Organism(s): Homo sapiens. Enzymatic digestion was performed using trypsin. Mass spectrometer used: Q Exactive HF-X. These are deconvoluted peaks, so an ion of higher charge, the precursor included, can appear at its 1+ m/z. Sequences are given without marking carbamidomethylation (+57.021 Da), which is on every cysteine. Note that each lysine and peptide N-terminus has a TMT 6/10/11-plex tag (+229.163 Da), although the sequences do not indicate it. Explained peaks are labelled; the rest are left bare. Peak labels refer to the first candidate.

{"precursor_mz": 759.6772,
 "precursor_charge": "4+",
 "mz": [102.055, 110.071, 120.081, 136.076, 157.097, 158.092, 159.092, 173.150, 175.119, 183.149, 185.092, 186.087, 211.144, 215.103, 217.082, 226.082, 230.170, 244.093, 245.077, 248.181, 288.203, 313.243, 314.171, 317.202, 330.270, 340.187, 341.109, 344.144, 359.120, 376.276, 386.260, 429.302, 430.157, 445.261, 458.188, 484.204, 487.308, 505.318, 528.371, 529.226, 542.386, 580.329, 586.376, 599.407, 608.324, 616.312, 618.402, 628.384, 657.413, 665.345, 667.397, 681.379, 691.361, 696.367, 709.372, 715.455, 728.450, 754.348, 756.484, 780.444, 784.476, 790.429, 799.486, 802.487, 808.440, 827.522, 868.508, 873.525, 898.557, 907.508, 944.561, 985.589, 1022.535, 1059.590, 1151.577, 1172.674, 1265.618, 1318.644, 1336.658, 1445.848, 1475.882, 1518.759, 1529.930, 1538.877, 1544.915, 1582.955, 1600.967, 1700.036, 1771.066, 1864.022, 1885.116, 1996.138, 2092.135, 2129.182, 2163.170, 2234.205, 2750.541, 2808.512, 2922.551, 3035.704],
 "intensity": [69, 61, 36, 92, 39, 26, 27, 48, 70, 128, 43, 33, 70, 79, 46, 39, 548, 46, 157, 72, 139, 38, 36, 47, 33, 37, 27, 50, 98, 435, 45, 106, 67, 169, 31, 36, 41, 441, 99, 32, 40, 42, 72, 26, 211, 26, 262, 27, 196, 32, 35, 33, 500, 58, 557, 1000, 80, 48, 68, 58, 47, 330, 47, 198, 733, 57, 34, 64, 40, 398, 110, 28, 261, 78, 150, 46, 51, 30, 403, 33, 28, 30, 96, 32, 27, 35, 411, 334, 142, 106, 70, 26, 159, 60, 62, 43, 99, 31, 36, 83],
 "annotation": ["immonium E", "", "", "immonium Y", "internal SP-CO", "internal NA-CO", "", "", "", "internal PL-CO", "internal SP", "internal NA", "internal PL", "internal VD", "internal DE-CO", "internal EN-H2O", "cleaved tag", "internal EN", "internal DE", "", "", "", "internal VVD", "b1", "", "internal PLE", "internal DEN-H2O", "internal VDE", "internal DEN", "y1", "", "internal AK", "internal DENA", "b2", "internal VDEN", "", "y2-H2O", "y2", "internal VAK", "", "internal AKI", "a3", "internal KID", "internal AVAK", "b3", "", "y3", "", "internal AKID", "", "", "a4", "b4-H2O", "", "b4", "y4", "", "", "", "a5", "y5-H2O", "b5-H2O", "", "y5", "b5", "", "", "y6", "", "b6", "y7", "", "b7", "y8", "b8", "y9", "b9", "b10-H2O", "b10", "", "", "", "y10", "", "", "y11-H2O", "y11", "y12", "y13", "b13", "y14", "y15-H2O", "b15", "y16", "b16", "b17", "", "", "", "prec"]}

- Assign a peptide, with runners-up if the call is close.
  SQYTVVDENAVAKIDAASPLEK (99%)

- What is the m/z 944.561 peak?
  That's y7 at m/z 944.561, in other words the last 7 residues (AASPLEK), charge 1+.

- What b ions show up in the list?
  b1, b2, b3, b4, b5, b6, b7, b8, b9, b10, b13, b15, b16 and b17.